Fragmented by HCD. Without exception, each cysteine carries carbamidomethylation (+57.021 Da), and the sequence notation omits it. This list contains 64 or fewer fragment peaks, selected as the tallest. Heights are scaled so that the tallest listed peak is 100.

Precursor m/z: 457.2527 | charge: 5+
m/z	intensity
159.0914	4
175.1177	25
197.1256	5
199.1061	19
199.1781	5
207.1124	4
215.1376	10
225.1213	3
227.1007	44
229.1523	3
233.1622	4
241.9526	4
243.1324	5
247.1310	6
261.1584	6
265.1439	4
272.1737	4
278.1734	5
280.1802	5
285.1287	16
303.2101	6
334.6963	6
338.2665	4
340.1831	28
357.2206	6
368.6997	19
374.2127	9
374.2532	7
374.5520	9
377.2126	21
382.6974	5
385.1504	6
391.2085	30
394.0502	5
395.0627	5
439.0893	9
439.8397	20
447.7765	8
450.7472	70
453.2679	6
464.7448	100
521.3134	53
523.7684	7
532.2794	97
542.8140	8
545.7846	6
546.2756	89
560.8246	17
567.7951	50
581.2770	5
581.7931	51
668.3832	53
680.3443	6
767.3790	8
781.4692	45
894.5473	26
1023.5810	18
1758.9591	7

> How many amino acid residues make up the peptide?
A total of 18 residues.

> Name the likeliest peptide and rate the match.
{"ARRHPYFYAPELLFFAKR": "99%"}

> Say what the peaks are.
175.1177 = y1; 199.1061 = internal PE-CO; 215.1376 = internal EL-CO; 225.1213 = internal EL-H2O; 227.1007 = internal PE; 243.1324 = internal EL; 261.1584 = b4++; 303.2101 = y2; 334.6963 = y5++; 340.1831 = internal PEL; 357.2206 = y3-NH3; 374.2127 = y9+++; 374.2532 = y3; 382.6974 = b6-NH3++; 391.2085 = b6++; 447.7765 = y7++; 453.2679 = internal PELL; 464.7448 = b7++; 521.3134 = b4; 546.2756 = b8++; 560.8246 = y9++; 581.7931 = b9++; 668.3832 = y5; 781.4692 = y6; 894.5473 = y7; 1023.5810 = y8

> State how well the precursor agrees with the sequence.
m/z (calc) = 457.2527; error = -0.1 ppm.

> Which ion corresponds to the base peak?
m/z 464.7448, ion b7++, the first 7 residues (ARRHPYF), charge 2+.